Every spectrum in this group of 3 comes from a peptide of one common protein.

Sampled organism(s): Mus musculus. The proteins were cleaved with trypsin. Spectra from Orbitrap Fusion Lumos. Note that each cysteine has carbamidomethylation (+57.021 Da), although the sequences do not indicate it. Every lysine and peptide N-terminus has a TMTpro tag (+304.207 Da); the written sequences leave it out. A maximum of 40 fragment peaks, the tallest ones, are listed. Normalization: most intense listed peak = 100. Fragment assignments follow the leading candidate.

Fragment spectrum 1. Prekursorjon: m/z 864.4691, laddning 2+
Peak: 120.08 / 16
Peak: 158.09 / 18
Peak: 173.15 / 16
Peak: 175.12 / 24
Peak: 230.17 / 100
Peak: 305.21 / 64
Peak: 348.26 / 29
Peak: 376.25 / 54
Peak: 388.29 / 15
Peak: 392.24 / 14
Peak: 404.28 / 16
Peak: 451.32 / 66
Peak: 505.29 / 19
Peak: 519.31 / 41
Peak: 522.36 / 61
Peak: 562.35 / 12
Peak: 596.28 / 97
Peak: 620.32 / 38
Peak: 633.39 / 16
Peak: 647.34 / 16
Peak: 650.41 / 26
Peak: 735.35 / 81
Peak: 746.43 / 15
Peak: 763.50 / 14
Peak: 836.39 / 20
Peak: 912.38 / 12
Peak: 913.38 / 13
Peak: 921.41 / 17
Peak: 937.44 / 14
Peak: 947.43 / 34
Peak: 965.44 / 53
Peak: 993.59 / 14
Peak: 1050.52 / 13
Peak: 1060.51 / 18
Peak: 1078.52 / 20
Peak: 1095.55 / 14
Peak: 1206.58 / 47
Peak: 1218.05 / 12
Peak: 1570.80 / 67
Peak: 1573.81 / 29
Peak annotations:
intact tag	305.21
a1	348.26
b1	376.25
y1	451.32
b2	505.29
y2	522.36
b3	620.32
y3-NH3	633.39
y3	650.41
b4	735.35
y4	763.50
a6	937.44
b6-H2O	947.43
b6	965.44
y6	993.59
a7	1050.52
b7-H2O	1060.51
b7	1078.52
b8	1206.58
Matches:
  AEDDETLQAK, probability 99%

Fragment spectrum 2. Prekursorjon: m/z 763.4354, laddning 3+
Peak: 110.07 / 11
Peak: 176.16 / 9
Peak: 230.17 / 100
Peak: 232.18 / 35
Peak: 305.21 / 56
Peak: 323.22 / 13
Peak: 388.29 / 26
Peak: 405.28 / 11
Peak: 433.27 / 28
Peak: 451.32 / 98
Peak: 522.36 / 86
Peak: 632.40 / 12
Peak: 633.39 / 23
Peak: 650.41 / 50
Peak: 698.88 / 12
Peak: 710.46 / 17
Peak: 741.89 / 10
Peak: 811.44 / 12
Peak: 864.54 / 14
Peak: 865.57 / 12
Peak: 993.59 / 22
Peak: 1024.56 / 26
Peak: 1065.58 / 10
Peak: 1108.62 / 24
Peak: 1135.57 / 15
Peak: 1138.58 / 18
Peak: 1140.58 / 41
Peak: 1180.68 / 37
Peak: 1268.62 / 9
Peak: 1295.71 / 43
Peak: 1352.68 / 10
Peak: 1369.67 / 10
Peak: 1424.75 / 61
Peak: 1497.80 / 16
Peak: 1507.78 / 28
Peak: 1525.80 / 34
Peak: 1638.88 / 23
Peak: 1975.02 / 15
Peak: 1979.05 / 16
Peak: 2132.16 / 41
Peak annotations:
intact tag	305.21
a1	405.28
b1	433.27
y1	451.32
y2	522.36
y3-H2O	632.40
y3-NH3	633.39
y3	650.41
y5	864.54
b2	865.57
y6	993.59
y7	1108.62
b5	1180.68
b6	1295.71
y9	1352.68
b7	1424.75
a8	1497.80
b8-H2O	1507.78
b8	1525.80
b9	1638.88
Matches:
  QKAEDDETLQAK, probability 99%

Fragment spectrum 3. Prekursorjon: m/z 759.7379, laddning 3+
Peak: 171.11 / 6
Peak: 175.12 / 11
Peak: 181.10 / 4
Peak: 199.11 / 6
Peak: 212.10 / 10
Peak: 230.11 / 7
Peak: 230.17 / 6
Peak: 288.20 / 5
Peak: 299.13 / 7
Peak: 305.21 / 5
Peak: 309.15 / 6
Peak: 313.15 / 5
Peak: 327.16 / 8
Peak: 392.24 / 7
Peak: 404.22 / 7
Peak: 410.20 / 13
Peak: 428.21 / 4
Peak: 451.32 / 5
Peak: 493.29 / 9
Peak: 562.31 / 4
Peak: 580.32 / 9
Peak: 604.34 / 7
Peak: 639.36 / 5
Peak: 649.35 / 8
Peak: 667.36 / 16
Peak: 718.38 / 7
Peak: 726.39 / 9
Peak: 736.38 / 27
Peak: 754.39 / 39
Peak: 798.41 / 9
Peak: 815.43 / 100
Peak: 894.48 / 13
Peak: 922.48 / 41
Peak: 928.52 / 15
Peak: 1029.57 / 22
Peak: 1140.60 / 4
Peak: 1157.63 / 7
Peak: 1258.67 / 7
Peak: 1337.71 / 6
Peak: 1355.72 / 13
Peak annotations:
internal PT-CO	171.11
y1	175.12
internal PT-H2O	181.10
internal PT	199.11
internal PN	212.10
internal TQ	230.11
internal PNS	299.13
intact tag	305.21
internal PTQ-H2O	309.15
internal PTQ	327.16
b1	392.24
y3	404.22
internal PTQT	428.21
b2	493.29
b3-H2O	562.31
b3	580.32
y5	604.34
a4	639.36
b4-H2O	649.35
b4	667.36
y6	718.38
a5	726.39
b5-H2O	736.38
b5	754.39
y7-NH3	798.41
y7	815.43
a7	894.48
b7	922.48
y8	928.52
y9	1029.57
y10-NH3	1140.60
y10	1157.63
y11	1258.67
y12-H2O	1337.71
y12	1355.72
Matches:
  STSSSPAPTQTLPNSITQR, probability 99%

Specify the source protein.
Treacle protein (Tcof1, O08784).

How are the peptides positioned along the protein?
QKAEDDETLQAK (63-74), AEDDETLQAK (65-74), STSSSPAPTQTLPNSITQR (1124-1142).

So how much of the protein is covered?
The sequence coverage is 31 of 1320 residues, equal to 2%.